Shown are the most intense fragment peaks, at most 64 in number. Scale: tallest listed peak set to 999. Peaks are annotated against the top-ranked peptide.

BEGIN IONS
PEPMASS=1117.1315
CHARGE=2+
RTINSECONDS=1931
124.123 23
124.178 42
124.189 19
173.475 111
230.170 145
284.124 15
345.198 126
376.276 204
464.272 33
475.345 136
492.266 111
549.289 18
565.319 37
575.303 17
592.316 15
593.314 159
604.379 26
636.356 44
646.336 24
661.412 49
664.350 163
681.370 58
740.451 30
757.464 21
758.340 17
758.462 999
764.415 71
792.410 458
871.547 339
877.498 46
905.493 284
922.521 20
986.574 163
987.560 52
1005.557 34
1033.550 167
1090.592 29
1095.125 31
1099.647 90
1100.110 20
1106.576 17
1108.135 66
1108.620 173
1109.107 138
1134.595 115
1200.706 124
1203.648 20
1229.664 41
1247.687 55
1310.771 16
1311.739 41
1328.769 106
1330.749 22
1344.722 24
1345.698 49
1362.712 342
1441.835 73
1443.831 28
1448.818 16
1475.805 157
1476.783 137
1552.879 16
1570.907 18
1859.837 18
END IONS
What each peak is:
  376.276 y1 +K(tmt)
  475.345 y2 +V
  661.412 y4 +GE
  758.462 y5 +P
  871.547 y6 +I
  986.574 y7 +D
  1099.647 y8 +L
  1200.706 y9 +T
  1328.769 y10 +Q
  1441.835 y11 +I
  345.198 b1 +(tmt)-D
  492.266 b2 +F
  593.314 b3 +T
  664.350 b4 +A
  792.410 b5 +Q
  905.493 b6 +I
  1033.550 b7 +Q
  1134.595 b8 +T
  1247.687 b9 +L
  1362.712 b10 +D
  1475.805 b11 +I
  740.451 y5-H2O
  1311.739 y10-NH3
  1552.879 y12-NH3
  575.303 b3-H2O
  646.336 b4-H2O
  1229.664 b9-H2O
  1345.698 b10-NH3
  464.272 a2
  565.319 a3
  636.356 a4
  764.415 a5
  877.498 a6
  1005.557 a7
  1108.135 parent-H2O^2+
  1108.620 parent-NH3^2+
  284.124 int PGE
  230.170 intact tag
Call: (tmt)-DFTAQIQTLDIPGEVK(tmt) (prob. 99%)
Precursor error: +3.4 ppm
Explained intensity: 85%
Bond coverage: 14 of 15
Precursor neutral mass: 2232.248 Da

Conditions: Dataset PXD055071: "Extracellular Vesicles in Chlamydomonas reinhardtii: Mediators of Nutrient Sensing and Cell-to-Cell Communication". The origin of the sample is Chlamydomonas reinhardtii. The sample: material: extracellular vesicles from culture medium. Proteins were proteolysed with trypsin. Acquired on Orbitrap Fusion with HCD.